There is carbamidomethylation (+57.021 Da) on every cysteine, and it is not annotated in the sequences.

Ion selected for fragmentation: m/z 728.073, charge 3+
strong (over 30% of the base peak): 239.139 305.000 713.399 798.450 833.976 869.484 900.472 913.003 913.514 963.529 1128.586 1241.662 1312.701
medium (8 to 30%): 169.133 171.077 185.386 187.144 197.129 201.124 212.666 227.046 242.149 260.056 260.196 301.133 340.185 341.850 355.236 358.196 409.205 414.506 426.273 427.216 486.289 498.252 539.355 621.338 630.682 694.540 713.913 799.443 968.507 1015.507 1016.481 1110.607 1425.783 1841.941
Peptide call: [Acetyl]-TLTSAAGILALLDEREPELK (very high)
Mods: acetylation on the N-terminus
Molecular formula: C96H164N24O33
Theoretical neutral mass: 2181.1893 Da
Bond coverage: 13 of 19
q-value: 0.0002
Order not fixed by the main ion series: T1-L2, G7-I8, E14-E16, P17-E18, L19-K20
What each peak is: {"239.14": "b2-H2O", "798.45": "y14(2+)", "833.98": "y15(2+)", "963.53": "y18(2+)", "913.00": "y17(2+)", "713.40": "y12(2+)", "1128.59": "y9", "1312.70": "y11", "1241.66": "y10", "869.48": "y16(2+)", "900.47": "y7", "486.29": "y4", "1015.51": "y8", "260.20": "y2", "340.19": "b3-H2O", "358.20": "b3", "427.22": "b4-H2O", "498.25": "b5-H2O", "1425.78": "y12", "242.15": "internal AGI", "621.34": "y10(2+)"}

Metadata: For digestion, trypsin was used. For these measurements the instrument was Q Exactive HF-X and fragmentation was done by HCD.